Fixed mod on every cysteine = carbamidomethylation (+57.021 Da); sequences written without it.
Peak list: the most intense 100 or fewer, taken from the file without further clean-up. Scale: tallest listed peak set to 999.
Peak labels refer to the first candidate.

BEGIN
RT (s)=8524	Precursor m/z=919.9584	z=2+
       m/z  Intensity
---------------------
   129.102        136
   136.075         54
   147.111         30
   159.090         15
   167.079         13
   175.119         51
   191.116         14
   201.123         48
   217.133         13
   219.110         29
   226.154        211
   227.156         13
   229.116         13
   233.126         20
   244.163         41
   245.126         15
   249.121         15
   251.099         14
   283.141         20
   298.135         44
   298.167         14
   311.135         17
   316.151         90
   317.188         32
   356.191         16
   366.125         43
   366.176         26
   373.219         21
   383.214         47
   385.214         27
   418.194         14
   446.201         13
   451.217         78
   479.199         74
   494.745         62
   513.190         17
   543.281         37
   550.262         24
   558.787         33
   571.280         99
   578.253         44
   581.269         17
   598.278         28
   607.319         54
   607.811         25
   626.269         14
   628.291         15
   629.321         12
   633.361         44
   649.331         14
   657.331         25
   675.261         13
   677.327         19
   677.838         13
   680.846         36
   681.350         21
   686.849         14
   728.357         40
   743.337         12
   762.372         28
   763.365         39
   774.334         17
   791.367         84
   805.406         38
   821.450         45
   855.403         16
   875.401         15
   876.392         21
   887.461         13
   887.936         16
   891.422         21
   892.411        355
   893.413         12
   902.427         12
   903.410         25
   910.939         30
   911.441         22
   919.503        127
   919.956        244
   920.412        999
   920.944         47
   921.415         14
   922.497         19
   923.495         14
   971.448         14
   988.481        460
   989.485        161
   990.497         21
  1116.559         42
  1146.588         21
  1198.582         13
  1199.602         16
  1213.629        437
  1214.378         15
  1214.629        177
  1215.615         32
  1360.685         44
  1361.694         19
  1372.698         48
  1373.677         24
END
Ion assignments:
- y1, 175.119
- y3, 317.188
- y5, 543.281
- y6, 657.331
- y7, 728.357
- y8, 891.422
- y9, 988.481
- y9++, 494.745
- y10, 1116.559
- y10++, 558.787
- y11, 1213.629
- y11++, 607.319
- y12, 1360.685
- y12++, 680.846
- y13++, 762.372
- b2, 201.123
- b3, 316.151
- b4, 479.199
- b5, 626.269
- y9-NH3, 971.448
- b3-H2O, 298.135
- a4, 451.217
- a5, 598.278
- p-H2O++, 910.939
- internal FP-CO, 217.133
- internal PK, 226.154
- internal FP, 245.126
- internal YF-CO, 283.141
- internal YF, 311.135
- internal SDY, 366.125
- internal FPK, 373.219
- internal PYAN, 446.201
- internal SDYF, 513.190
- Imm-Y, 136.075
- internal PK 13C, 227.156
- y12++ 13C, 681.350
- p-H2O++ 13C, 911.441
- y9 13C, 989.485
- y11 13C, 1214.629
- y12 13C, 1361.694
Call: LSDYFPKPYANPEAAR
ID confidence: almost certain, 99%
Formula: C85H123N21O25
Mass error: +1.3 ppm
Intensity explained: 45%
Backbone bonds with an ion: 12 of 15
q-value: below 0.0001
Source protein: Cytochrome c1, heme protein, mitochondrial (cyc1, Q3B7R0)
Protein positions: 153-168
Neutral mass: 1837.902 Da

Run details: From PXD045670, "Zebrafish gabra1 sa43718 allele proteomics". The sample is from Danio rerio. Proteomics of whole brain homogenates from zebrafish larvae carrying the gabra1 sa43718 nonsense allele compared with wildtype siblings. Pools of nine brains per genotype with two biological replicates were analysed to find proteins with abnormal expression after loss of gabra1 function. Experimental condition: material: whole brain homogenate. The digest was prepared with trypsin. The peptides were measured on Q Exactive.